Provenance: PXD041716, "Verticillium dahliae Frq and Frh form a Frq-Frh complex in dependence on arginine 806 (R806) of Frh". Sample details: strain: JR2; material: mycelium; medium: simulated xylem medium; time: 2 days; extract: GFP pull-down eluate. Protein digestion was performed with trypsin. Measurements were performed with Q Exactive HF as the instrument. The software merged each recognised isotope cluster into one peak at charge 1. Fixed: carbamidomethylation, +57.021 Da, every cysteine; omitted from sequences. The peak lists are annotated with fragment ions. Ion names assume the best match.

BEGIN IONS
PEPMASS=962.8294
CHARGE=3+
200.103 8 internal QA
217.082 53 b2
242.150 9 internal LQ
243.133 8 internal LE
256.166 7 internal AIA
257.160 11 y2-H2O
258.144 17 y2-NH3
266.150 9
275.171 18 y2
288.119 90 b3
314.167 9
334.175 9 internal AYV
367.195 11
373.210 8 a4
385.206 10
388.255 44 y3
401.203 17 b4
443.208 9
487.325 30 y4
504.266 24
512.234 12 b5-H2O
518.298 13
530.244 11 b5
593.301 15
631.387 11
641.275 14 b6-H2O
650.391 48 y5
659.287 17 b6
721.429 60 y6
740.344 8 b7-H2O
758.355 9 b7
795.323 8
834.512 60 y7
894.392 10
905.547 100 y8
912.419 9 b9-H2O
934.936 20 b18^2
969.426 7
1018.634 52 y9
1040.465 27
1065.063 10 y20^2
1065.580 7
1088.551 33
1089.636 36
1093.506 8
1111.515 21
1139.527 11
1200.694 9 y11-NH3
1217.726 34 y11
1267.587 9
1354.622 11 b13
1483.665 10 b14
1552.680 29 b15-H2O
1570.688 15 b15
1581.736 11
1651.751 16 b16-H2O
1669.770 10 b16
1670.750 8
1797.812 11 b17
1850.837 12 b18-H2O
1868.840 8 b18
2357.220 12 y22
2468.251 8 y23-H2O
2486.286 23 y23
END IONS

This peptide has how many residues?
27 amino acid residues.

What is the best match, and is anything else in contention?
SEALEEVATEHGTESVQAIALAYVLQK (99%)

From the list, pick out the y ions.
y2, y3, y4, y5, y6, y7, y8, y9, y11, y20, y22 and y23.

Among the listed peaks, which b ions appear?
b2, b3, b4, b5, b6, b7, b13, b14, b15, b16, b17 and b18.

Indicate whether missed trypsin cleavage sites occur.
None present.